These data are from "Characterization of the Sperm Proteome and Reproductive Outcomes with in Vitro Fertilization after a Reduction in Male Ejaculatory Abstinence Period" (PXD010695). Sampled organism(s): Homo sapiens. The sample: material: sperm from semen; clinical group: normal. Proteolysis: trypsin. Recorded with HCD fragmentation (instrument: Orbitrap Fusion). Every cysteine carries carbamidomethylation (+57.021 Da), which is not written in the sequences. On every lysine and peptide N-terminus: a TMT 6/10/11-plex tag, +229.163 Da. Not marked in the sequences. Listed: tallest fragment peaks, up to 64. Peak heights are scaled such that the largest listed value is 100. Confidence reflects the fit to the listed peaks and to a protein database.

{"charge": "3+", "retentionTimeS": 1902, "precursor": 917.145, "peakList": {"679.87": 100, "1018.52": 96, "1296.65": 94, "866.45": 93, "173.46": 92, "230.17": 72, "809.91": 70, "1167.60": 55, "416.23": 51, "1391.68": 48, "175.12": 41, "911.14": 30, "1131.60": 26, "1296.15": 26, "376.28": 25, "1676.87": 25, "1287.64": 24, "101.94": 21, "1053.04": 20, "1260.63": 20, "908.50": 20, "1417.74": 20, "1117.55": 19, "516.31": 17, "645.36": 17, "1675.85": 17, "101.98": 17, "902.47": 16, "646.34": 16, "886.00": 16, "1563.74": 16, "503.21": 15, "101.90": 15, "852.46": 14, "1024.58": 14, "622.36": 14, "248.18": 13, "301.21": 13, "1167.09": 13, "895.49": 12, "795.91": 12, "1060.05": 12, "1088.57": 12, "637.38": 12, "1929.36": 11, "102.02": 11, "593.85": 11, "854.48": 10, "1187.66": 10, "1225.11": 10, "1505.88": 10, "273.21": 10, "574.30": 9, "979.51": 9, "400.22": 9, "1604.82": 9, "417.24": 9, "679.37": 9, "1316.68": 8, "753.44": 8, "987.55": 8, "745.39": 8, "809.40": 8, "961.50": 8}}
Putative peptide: ADGTGPTKGDMEIPFEEVLER
Probability: 99%
Modified residues: only the fixed ones; Chemical formula: C114[13C]8H195N27[15N]2O40S; Share of listed intensity explained: 59%; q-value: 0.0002; Protein: Wolframin (WFS1, O76024); Precursor neutral mass: 2748.413 Da; Residues whose order the peaks leave open: G3-T4, P6-K8, P14-E16, L19-E20
Fragment assignments:
ion	m/z
y1	175.12
cleaved tag	230.17
a1	273.21
b1	301.21
y3-NH3	400.22
b2	416.23
y3	417.24
int(PFEE)	503.21
y4	516.31
b4	574.30
b8++	593.85
b9++	622.36
y5	645.36
b10++	679.87
b11++	745.39
b12++	809.91
b13++	866.45
precursor-H2O+++	911.14
b15-H2O++	979.51
y8	1018.52
b16++	1053.04
y16++	1060.05
y17++	1088.57
b17++	1117.55
y9	1131.60
b18++	1167.09
y19++	1167.60
y20++	1225.11
y11	1391.68
y13	1563.74
Probably mixed in: WTEYGLTFTEK [z=2] - y1 376.28, b3 646.34, y4 753.44, b4 809.40, y5 854.48, y7 1024.58, y8 1187.66, y10 1417.74